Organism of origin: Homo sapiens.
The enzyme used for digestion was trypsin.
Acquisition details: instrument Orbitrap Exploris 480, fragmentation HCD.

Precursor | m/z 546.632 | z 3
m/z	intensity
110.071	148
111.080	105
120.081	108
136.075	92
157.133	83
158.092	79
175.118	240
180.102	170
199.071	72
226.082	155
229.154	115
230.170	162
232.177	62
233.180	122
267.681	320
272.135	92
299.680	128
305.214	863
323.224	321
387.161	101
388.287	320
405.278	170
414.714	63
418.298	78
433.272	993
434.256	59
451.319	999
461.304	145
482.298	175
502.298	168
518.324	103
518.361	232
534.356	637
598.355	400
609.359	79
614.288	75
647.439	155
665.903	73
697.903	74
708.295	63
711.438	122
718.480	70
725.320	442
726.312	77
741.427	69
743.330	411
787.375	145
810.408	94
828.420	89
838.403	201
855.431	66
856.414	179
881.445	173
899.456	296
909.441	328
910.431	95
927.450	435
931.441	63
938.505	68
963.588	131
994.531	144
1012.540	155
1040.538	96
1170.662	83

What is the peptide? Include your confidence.
ENLDRDIALM[+15.9949]K[+304.2071], almost certain

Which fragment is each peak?
y1 at 451.32, intact tag at 305.21, y2-CH4SO at 534.36, b6-H2O at 725.32, b8 at 927.45, b6 at 743.33, y2 at 598.36, b8-H2O at 909.44, y2-CH4SO²⁺ at 267.68, a8 at 899.46, b7-H2O at 838.40, b7 at 856.41, b2-H2O at 226.08, a9 at 1012.54, y3-CH4SO at 647.44, y2²⁺ at 299.68, y3 at 711.44, int DRD at 387.16, b9 at 1040.54, b8-NH3 at 910.43, a7 at 828.42, y9²⁺ at 697.90, y9-CH4SO²⁺ at 665.90, y4-CH4SO at 718.48

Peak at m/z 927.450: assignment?
Identity of m/z 927.450: b8 - the first 8 residues (ENLDRDIA), charge 1+.

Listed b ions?
b6, b7, b8 and b9.